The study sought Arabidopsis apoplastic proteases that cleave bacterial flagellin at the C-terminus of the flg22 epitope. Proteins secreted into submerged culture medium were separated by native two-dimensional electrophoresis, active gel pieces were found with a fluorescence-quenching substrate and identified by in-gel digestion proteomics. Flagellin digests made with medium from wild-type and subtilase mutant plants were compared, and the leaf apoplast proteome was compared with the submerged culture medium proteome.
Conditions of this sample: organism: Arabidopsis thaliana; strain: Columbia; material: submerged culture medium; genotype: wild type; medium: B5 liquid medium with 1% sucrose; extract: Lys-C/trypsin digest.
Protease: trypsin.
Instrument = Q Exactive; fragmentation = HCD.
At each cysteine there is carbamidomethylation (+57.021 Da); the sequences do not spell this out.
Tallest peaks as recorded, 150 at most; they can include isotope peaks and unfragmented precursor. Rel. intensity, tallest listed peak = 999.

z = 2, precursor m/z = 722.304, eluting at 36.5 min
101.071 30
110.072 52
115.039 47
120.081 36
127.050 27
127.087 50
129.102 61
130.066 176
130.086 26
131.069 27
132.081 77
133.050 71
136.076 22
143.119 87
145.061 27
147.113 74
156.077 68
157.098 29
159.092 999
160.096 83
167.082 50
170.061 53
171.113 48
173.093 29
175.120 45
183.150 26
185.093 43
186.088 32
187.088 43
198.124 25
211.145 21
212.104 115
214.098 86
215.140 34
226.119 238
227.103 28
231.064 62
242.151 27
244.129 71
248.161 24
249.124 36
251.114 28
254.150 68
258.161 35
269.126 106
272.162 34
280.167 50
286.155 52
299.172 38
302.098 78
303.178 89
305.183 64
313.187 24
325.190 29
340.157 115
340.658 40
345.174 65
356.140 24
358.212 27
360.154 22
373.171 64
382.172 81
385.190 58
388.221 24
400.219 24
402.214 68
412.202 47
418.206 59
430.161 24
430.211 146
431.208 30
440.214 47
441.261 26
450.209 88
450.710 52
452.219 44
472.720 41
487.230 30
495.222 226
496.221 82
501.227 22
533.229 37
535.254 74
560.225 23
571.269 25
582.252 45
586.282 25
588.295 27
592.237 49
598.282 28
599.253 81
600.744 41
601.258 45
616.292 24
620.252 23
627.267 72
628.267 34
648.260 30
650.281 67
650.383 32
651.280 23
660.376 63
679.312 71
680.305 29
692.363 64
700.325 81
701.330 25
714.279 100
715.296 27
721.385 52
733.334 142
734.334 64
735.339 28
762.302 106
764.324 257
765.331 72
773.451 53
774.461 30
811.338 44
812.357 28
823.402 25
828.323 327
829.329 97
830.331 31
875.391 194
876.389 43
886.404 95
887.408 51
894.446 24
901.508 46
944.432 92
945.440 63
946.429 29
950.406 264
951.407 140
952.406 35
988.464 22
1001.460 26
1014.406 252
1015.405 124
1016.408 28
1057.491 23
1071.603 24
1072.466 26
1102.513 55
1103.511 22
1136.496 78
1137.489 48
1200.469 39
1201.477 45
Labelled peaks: y1 +K 147.113 | y2 +T 248.161 | y3 +G 305.183 | y4 +M(+15.99) 452.219 | y5 +M(+15.99) 599.253 | y6 +D 714.279 | y7 +N 828.323 | y8 +W 1014.406 | y9^2 +W 600.744 | y10^2 +V 650.281 | b2 +GS 145.061 | b3 +V 244.129 | b4 +W 430.211 | b5 +W 616.292 | y1-H2O 129.102 | y1-NH3 130.086 | y4-CH4SO 388.221 | y5-CH4SO 535.254 | y7-CH4SO 764.324 | y8-CH4SO 950.406 | y9-NH3^2 592.237 | b2-H2O 127.050 | b3-H2O 226.119 | b4-H2O 412.202 | b5-H2O 598.282 | a4 402.214 | a5 588.295 | internal VWWN 586.282 | imm. W 159.092 | imm. W M+1 160.096 | y7-CH4SO M+1 765.331 | y7 M+1 829.329 | y7 M+2 830.331 | y8-CH4SO M+1 951.407 | y8-CH4SO M+2 952.406 | y8 M+1 1015.405 | y8 M+2 1016.408
Best candidate: GSVWWNDM(+15.99)M(+15.99)GTK
Assignment confidence: 99%
Elemental formula: C62H90N16O20S2 | Bonds covered: 10 of 11 | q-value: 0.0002 | Order not shown by the fragments: G1-S2